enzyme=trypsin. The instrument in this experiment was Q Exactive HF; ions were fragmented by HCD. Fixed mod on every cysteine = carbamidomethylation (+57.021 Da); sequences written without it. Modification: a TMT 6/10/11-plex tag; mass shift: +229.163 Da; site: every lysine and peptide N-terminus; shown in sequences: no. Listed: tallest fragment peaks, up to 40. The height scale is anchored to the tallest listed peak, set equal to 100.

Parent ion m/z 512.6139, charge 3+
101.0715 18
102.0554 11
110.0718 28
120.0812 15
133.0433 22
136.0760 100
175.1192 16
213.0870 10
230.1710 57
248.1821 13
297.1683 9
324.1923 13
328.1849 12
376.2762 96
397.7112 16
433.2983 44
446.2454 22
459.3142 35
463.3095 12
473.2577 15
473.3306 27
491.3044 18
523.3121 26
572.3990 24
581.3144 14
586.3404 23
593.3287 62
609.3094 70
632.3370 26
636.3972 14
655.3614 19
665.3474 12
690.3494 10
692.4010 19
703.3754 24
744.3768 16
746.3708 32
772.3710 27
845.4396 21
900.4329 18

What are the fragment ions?
- 376.2762: y1 +K
- 523.3121: y2 +M[Oxidation]
- 636.3972: y3 +L
- 446.2454: b2 +ES
- 609.3094: b3 +Y
- 772.3710: b4 +Y
- 900.4329: b5 +Q
- 459.3142: y2-CH4SO
- 572.3990: y3-CH4SO
- 581.3144: a3
- 744.3768: a4
- 101.0715: imm. Q
- 102.0554: imm. E
- 136.0760: imm. Y
- 230.1710: cleaved tag

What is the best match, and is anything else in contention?
- ESYYQLM[Oxidation]K	high, 99%